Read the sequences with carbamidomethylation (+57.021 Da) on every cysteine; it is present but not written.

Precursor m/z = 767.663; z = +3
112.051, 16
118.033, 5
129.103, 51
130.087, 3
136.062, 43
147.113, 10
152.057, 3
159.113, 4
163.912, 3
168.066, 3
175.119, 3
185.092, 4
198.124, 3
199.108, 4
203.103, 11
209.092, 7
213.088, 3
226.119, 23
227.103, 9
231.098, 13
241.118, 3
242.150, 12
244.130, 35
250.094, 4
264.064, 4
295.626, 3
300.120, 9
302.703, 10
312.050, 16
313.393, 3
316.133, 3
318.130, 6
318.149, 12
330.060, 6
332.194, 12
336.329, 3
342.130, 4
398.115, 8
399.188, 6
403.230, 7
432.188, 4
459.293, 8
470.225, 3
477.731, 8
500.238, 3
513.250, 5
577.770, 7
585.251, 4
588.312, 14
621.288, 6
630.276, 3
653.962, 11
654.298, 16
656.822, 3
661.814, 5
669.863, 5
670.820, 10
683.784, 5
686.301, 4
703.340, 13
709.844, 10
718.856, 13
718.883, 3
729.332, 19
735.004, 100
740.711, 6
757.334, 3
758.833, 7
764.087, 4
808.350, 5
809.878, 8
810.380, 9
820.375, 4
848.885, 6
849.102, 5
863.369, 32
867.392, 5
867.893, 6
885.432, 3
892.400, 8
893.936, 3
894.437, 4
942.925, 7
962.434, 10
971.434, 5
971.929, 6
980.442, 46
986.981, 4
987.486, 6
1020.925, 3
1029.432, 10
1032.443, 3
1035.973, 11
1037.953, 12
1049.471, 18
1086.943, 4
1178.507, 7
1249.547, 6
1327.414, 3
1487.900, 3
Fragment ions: 129.103 y1-H2O, 130.087 y1-NH3, 147.113 y1, 185.092 DP-CO internal, 213.088 DP internal, 226.119 b2-H2O, 227.103 b2-NH3, 244.130 b2, 332.194 y3, 342.130 DPE internal, 403.230 y4, 432.188 y8++, 470.225 b4, 477.731 b9-H3PO4++, 513.250 b10-H3PO4++, 577.770 b11-H3PO4++, 585.251 b5, 588.312 y6, 621.288 b12-H3PO4++, 670.820 b13-H3PO4++, 686.301 b6, 703.340 y7, 735.004 prec-H3PO4+++, 757.334 b7, 808.350 y15++, 809.878 y16-H3PO4++, 810.380 y16-H3PO4++ 13C, 863.369 y8, 867.392 y17-H3PO4++, 867.893 y17-H3PO4++ 13C, 962.434 y9, 980.442 y19-H3PO4++, 1020.925 y19-NH3++, 1029.432 y19++, 1032.443 y10-NH3, 1037.953 y20-H3PO4++, 1049.471 y10, 1086.943 y20++, 1178.507 y11, 1249.547 y12
Possible identities:
1. KDPEDTAS(+79.97)KAESVCDGQAGQK (secure, 98%)
Molecular formula: C88H146N27O41PS
Explained intensity: 55%
Order not fixed by the main ion series: P3-E4, S8-K9, G16-Q17, G19-Q20

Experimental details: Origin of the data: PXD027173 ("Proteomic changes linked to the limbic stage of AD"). Species sampled: Homo sapiens. Sample conditions: material: brain tissue, hippocampal formation; clinical group: Alzheimer's disease (Braak stage III-IV); extract: Fe(III)-IMAC phosphopeptide enrichment. Peptides were produced with trypsin as the protease. Acquired on Q Exactive HF with HCD.